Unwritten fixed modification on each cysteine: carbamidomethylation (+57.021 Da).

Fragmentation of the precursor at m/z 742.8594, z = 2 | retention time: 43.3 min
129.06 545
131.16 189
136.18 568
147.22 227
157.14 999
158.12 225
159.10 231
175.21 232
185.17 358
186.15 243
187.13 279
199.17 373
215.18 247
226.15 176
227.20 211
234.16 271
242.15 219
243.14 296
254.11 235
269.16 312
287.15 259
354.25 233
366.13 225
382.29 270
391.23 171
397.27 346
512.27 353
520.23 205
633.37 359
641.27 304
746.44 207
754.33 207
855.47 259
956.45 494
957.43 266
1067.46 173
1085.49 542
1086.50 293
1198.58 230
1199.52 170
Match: GAGTLETTIEDYSK [99%]
Modified residues: none
Calculated monoisotopic mass: 1483.7042 Da
Mass error: +0.0 ppm
Explained intensity: 53%
Backbone bonds with an ion: 12 of 13
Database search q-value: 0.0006
Measured neutral mass: 1483.704 Da
What each peak is:
129.06  b2
136.18  Y immonium
147.22  y1
186.15  b3
234.16  y2
269.16  b4-H2O
287.15  b4
382.29  b5-H2O
397.27  y3
512.27  y4
641.27  y5
754.33  y6
855.47  y7
956.45  y8
957.43  y8 isotope
1067.46  y9-H2O
1085.49  y9
1086.50  y9 isotope
1198.58  y10
1199.52  y10 isotope

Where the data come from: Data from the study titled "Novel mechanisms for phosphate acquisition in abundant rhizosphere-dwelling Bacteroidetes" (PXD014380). The sample was sourced from Flavobacterium sp. 316. The sample: strain: DSM2064 (UW101); treatment: phosphate deplete; dose: 50 µM KH2PO4; medium: Minimal A medium with glucose. Protease for the digest: trypsin. For these measurements the instrument was Orbitrap Fusion ETD. MS2 resolution: low (0.5 m/z tolerance).